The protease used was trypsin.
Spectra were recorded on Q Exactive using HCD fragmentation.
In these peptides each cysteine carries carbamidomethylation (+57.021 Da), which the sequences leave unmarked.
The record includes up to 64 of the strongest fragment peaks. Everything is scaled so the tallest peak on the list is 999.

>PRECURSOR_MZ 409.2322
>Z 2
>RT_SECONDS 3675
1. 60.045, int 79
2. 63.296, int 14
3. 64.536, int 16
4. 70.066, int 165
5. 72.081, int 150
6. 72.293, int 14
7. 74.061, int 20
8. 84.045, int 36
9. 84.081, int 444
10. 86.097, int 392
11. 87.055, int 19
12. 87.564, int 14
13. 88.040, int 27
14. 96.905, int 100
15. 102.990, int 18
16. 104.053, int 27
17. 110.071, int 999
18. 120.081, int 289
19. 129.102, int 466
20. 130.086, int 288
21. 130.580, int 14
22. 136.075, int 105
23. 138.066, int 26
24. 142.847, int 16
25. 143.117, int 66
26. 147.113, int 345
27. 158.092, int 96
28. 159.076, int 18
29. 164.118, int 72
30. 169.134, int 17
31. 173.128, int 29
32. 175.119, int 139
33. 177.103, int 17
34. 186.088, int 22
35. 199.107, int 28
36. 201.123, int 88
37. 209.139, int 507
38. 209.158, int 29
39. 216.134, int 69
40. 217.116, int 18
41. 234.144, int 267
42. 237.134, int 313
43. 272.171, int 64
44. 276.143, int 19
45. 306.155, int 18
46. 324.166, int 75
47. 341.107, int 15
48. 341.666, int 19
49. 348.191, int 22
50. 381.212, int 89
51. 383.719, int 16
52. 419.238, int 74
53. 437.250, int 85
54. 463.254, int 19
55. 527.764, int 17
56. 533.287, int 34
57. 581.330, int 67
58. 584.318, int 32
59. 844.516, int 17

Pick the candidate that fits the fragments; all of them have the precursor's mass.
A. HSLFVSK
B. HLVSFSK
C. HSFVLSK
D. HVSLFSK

D - HVSLFSK.

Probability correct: 99%
Labelled peaks:
60.045,imm(S)
72.081,imm(V)
84.081,imm(K-17)
86.097,imm(L/I)
110.071,imm(H)
120.081,imm(F)
129.102,y1-18
130.086,y1-17
147.113,y1
173.128,internal SL-28
201.123,internal SL
209.139,a2
216.134,y2-18
217.116,y2-17
234.144,y2
237.134,b2
306.155,b3-18
324.166,b3
348.191,internal SLF
381.212,y3
419.238,b4-18
437.250,b4
581.330,y5
584.318,b5